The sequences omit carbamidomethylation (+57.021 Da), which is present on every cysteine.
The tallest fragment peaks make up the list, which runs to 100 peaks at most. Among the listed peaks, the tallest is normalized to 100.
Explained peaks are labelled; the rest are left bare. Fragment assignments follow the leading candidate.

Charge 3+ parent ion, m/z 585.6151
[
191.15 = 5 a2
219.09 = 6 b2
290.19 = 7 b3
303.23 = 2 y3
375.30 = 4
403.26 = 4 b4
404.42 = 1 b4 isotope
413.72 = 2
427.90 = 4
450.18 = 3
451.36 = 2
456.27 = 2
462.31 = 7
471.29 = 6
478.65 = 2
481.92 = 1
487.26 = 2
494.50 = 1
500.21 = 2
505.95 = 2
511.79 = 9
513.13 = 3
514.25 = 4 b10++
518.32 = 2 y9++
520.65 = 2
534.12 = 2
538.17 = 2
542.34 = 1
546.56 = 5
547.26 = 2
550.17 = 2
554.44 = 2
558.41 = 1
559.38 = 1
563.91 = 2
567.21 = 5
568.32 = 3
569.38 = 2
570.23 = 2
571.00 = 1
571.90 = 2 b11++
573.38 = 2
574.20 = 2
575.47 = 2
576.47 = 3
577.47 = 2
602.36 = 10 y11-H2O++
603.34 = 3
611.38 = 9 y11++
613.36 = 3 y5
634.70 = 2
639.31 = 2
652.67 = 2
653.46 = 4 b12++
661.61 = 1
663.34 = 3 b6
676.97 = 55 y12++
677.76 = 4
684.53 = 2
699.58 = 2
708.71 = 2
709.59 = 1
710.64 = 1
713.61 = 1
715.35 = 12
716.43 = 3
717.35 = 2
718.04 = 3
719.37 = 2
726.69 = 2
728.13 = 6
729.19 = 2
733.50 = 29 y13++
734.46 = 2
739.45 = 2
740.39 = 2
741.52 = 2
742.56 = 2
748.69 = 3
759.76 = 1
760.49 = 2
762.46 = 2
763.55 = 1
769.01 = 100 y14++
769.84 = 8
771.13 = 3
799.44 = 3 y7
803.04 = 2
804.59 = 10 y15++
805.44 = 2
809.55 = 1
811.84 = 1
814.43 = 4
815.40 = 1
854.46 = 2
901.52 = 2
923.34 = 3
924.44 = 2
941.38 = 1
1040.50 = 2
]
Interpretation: FAAIMEGHVADYFAGR
Match confidence: near certain, 99%
Chemical formula: C80H115N21O22S | Calculated mass: 1753.8246 Da | Precursor mass error: -0.7 ppm | Bond coverage: 12 of 15 | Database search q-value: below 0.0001 | Observed mass: 1753.823 Da | Order not fixed by the main ion series: H8-V9, A14-R16

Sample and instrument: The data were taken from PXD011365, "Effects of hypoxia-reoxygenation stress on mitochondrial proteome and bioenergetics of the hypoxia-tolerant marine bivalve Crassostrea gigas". Organism of origin: Magallana gigas. Recorded for this sample: material: gill mitochondria; extract: phosphoprotein-enriched mitochondrial proteins. The protein sample was treated with trypsin for digestion. The fragment scans are low resolution (about ±0.5 m/z).